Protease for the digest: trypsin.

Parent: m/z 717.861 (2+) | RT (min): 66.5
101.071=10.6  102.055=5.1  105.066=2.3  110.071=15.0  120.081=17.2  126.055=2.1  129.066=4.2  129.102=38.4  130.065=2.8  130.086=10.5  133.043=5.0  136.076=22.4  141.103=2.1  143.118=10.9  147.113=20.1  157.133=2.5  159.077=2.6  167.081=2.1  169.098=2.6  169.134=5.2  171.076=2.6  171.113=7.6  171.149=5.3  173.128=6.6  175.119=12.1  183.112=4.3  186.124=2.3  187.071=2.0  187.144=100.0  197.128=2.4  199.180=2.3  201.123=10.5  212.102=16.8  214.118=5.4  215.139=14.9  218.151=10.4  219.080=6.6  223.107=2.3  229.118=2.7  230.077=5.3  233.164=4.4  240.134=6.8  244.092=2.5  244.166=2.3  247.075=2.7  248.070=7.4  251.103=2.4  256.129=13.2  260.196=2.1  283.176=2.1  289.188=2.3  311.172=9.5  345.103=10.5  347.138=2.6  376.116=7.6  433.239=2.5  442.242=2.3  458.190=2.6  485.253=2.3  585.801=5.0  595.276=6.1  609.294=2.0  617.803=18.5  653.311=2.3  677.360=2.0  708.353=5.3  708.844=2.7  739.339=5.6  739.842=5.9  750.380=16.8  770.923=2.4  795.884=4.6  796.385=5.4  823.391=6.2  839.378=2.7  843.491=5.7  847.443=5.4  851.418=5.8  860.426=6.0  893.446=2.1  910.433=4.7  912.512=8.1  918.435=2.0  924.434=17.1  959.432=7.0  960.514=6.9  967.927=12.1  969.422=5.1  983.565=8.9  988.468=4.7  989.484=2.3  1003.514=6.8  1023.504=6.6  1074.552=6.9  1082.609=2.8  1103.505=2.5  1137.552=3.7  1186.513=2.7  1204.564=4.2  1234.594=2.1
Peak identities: y1 +K 147.113, y2 +A 218.151, y5 +TEM(ox) 595.276, y6 +I 708.353, y7 +D 823.391, y8 +T 924.434, y9 +V 1023.504, y10 +N 1137.552, y11 +P 1234.594, y11 2+ 617.803, b2 +LS 201.123, y1-H2O 129.102, y1-NH3 130.086, y11-CH4SO 2+ 585.801, y11-NH3 2+ 609.294, b2-H2O 183.112, a2 173.128, immonium E 102.055
Candidate: LSPNVTDITEM(ox)AK
Estimated confidence: very high, 99%
PTMs: oxidation on M11
Explained intensity: 24%
Order not fixed by the main ion series: L1-S2, T9-M11